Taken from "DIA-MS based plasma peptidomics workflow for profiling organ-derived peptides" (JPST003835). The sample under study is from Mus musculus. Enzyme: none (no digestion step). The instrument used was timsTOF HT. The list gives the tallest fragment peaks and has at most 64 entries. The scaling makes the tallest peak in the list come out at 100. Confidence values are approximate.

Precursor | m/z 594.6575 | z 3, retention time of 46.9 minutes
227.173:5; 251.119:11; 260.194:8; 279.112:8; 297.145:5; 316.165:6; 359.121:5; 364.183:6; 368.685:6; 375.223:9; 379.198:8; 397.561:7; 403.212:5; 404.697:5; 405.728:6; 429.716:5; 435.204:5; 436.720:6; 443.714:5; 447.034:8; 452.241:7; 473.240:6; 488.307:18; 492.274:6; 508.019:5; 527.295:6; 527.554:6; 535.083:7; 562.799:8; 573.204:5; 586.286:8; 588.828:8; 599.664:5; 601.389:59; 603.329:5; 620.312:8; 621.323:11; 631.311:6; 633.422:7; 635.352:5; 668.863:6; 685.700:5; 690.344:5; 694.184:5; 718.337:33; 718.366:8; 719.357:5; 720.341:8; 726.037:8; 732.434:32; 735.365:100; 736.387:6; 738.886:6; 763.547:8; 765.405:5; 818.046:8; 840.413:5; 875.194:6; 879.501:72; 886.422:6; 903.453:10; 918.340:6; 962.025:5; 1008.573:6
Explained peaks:
| m/z | ion |
|---|---|
| 260.194 | y2+ |
| 375.223 | y3+ |
| 488.307 | y4+ |
| 601.389 | y5+ |
| 732.434 | y6+ |
| 879.501 | y7+ |
| 379.198 | b3+ |
| 492.274 | b4+ |
| 621.323 | b5+ |
| 735.365 | b6+ |
| 903.453 | b8+ |
| 718.337 | b6-NH3+ |
| 886.422 | b8-NH3+ |
| 443.714 | b8-NH3++ |
| 227.173 | int LL |
| 316.165 | int PAF |
| 364.183 | int SYL |
| 473.240 | int MLLD |
Possible sequences:
1. KSYLENPAFMLLDLK (confidence 99%)
PTMs: none
Precursor mass error: +4.1 ppm
Bond coverage: 10 of 14
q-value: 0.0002
Protein: Lipoamide acyltransferase component of branched-chain alpha-keto acid dehydrogenase complex, mitochondrial (Dbt, P53395)
Residues: 468-482
Residues the ladder does not order: K1-Y3, P7-A8, L14-K15